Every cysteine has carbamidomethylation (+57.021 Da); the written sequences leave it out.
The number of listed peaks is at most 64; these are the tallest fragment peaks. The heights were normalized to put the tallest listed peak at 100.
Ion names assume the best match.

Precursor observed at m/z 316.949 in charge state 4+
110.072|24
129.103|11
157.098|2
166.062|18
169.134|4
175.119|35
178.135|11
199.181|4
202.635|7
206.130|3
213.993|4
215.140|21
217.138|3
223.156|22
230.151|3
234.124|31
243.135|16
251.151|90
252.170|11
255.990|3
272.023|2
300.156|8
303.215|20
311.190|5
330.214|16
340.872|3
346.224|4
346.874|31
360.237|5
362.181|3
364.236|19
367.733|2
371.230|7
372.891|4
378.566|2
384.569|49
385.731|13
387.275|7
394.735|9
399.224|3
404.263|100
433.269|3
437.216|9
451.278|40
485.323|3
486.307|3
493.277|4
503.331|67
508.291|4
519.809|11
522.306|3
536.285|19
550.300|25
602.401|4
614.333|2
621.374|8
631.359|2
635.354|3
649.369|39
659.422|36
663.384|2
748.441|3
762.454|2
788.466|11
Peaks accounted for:
  110.072 Imm-H
  129.103 int GV-CO
  157.098 int GV
  175.119 y1
  199.181 a2
  202.635 y3^2+
  215.140 int LE-CO
  223.156 int LH-CO
  230.151 int TK
  243.135 int LE
  251.151 int LH
  252.170 y4^2+
  300.156 int LEG
  303.215 y2
  330.214 y6^2+
  346.224 b3-H2O
  346.874 y9^3+
  364.236 b3
  384.569 y10^3+
  385.731 y7-H2O^2+
  394.735 y7^2+
  399.224 int LEGV
  404.263 y3
  437.216 int HLEG
  451.278 y8^2+
  485.323 y4-H2O
  486.307 y4-NH3
  493.277 int LHLE
  503.331 y4
  519.809 y9^2+
  602.401 y5
  659.422 y6
  663.384 b6
  762.454 b7
  788.466 y7
First choice: ILHLEGVVTKR (confident, 99%)
Mods: none | Chemical formula: C57H101N17O15 | Share of listed intensity explained: 76% | Order not shown by the fragments: none

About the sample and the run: The sample is from Homo sapiens. Fragmentation used: HCD.